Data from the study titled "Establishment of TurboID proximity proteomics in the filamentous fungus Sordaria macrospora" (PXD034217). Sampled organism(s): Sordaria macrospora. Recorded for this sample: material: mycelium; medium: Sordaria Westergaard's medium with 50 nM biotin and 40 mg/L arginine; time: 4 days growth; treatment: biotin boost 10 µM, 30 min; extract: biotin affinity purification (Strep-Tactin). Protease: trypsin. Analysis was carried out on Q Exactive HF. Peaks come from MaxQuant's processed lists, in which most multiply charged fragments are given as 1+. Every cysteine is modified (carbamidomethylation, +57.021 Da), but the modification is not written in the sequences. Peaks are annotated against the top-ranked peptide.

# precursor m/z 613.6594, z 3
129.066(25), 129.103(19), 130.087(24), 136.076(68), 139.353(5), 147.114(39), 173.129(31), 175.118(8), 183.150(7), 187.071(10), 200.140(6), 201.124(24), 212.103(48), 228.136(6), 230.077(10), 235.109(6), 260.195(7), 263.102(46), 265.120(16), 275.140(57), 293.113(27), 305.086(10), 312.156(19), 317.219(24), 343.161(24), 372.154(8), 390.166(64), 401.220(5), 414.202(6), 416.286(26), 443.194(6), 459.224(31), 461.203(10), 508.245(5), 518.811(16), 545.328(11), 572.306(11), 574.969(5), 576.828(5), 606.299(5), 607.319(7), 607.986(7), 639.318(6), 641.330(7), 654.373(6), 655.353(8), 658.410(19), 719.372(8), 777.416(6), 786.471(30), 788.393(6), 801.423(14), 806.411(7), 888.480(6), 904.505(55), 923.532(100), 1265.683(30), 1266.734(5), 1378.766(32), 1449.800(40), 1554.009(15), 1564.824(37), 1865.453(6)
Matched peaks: 147.11: y_1 +K, 260.20: y_2 +I, 317.22: y_3 +G, 416.29: y_4 +V, 545.33: y_5 +E, 658.41: y_6 +L, 786.47: y_7 +Q, 923.53: y_8 +H, 518.81: y_9 2+ +I, 1265.68: y_11 +ND, 1378.77: y_12 +L, 1449.80: y_13 +A, 1564.82: y_14 +D, 275.14: b_2 +(fo)-VF, 390.17: b_3 +D, 461.20: b_4 +A, 129.10: y_1-H2O, 130.09: y_1-NH3, 372.15: b_3-H2O, 443.19: b_4-H2O, 639.32: b_11-NH3 2+, 607.99: precursor-NH3 3+, 187.07: DA internal, 200.14: LN-CO internal, 228.14: LN internal, 230.08: ND internal, 235.11: FD-CO internal, 263.10: FD internal, 343.16: LND internal
Candidate: (fo)-VFDALNDIHQLEVGIK
Assignment confidence: 0.85
Could also be: other (confidence 0.15)
Molecular formula: C83H131N21O26
Calculated monoisotopic mass: 1837.9574 Da
Precursor mass error: -0.6 ppm
Explained intensity: 58%
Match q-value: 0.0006
Residues the ladder does not order: V1-F2, N6-D7